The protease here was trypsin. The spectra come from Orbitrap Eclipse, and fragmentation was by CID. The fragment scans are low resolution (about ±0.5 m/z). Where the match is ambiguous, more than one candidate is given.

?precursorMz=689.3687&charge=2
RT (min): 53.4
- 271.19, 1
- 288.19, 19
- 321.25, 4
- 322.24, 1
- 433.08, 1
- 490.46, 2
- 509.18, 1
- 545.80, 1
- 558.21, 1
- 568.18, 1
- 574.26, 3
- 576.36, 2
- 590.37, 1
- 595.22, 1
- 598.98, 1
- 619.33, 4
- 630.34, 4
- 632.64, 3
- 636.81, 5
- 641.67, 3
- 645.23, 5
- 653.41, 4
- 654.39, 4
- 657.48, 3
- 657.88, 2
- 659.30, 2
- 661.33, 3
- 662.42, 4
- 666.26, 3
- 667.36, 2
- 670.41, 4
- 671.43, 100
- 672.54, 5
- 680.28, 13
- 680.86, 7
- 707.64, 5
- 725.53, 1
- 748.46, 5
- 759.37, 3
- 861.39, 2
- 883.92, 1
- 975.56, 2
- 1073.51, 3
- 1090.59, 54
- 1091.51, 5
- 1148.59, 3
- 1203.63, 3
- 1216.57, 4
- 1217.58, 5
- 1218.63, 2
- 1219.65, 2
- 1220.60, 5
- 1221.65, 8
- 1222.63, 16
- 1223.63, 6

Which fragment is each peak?
288.19 = y2 +LR; 630.34 = y5 +LND; 759.37 = y6 +E; 619.33 = b3 +(tmtpro)-GQE; 748.46 = b4 +E; 861.39 = b5 +L; 1090.59 = b7 +ND; 1203.63 = b8 +L; 1073.51 = b7-NH3; 680.28 = prec-H2O^2; 1091.51 = b7 M+1

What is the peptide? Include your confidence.
(tmtpro)-GQEELNDLR
Match probability: 99%
Runners-up: n/a

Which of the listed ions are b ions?
b3, b4, b5, b7 and b8.